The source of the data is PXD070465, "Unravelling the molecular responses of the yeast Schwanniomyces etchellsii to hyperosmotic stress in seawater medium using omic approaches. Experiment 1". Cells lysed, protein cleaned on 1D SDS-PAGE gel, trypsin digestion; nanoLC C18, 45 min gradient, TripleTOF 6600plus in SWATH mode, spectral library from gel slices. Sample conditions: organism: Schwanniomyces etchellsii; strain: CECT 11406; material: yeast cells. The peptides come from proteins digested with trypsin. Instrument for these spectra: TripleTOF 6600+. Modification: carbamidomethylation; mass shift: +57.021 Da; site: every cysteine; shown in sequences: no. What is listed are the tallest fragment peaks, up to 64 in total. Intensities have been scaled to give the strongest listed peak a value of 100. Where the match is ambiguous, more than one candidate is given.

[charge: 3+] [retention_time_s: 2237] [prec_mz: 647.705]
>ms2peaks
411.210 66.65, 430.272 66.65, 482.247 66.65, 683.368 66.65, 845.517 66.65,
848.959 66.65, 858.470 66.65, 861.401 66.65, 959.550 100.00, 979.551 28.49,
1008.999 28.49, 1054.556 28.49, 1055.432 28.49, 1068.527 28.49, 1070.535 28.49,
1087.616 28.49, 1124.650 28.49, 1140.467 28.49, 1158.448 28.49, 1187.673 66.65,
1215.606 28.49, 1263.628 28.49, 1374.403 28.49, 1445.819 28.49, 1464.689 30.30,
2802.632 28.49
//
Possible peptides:
1. LLEALDVDINAVTSALKR (0.60)
2. none of these (0.40)
Neutral mass: 1940.093 Da
Peak annotations:
- 845.52: y8
- 848.96: y16-H2O^2
- 959.55: y9
- 1187.67: y11